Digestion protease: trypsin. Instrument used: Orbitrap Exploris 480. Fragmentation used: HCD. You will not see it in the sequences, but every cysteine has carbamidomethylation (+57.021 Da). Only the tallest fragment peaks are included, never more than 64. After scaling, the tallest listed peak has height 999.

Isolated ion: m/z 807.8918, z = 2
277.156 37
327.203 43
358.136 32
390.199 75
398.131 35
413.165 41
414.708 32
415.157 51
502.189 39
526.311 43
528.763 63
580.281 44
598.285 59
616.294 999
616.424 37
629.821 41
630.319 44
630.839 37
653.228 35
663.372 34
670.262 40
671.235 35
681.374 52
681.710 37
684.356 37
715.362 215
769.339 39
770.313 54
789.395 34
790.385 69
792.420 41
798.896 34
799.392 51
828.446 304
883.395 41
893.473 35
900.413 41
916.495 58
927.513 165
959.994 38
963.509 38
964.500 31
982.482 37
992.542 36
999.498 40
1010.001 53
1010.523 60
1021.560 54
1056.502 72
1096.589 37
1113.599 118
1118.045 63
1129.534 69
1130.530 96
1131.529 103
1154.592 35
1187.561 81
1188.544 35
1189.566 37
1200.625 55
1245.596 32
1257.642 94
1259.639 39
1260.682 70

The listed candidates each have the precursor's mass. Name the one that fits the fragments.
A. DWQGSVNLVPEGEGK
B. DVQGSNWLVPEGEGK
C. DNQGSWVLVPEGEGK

Selected: C, DNQGSWVLVPEGEGK. Counting the matched b and y ions gives 6 for A, 6 for B and 13 for C.

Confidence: 0.99
Labelled peaks: 358.136 (b3), 390.199 (y4), 398.131 (b4-17), 413.165 (internal PEGE), 415.157 (b4), 502.189 (b5), 598.285 (y6-18), 616.294 (y6), 670.262 (b6-18), 671.235 (b6-17), 684.356 (y13-18^2), 715.362 (y7), 770.313 (b7-17), 828.446 (y8), 883.395 (b8-17), 900.413 (b8), 927.513 (y9), 999.498 (b9), 1113.599 (y10), 1200.625 (y11), 1257.642 (y12)